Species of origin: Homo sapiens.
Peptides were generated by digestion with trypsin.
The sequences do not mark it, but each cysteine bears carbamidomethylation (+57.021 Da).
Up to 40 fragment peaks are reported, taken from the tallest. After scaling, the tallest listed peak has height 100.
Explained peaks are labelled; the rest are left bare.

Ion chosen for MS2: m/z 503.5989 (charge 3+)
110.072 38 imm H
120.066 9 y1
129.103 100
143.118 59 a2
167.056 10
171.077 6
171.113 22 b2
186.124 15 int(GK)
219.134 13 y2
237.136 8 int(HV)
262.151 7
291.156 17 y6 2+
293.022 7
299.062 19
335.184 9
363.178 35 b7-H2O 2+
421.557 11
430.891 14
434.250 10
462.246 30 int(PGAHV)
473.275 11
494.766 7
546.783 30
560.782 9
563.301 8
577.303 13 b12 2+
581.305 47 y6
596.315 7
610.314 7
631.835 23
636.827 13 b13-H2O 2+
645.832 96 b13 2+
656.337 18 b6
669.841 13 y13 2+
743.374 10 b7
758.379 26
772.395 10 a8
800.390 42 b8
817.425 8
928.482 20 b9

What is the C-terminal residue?
The residue is threonine (T).

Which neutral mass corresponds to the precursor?
Taking the proton mass 1.00728 off the m/z and then multiplying by 3 gives 1507.775 Da.

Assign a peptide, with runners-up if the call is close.
AVAREESGKPGAHVT (very strong)

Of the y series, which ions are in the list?
y1, y2, y6 and y13.

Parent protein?
Heterogeneous nuclear ribonucleoproteins A2/B1 (HNRNPA2B1, P22626), residues 96 to 110.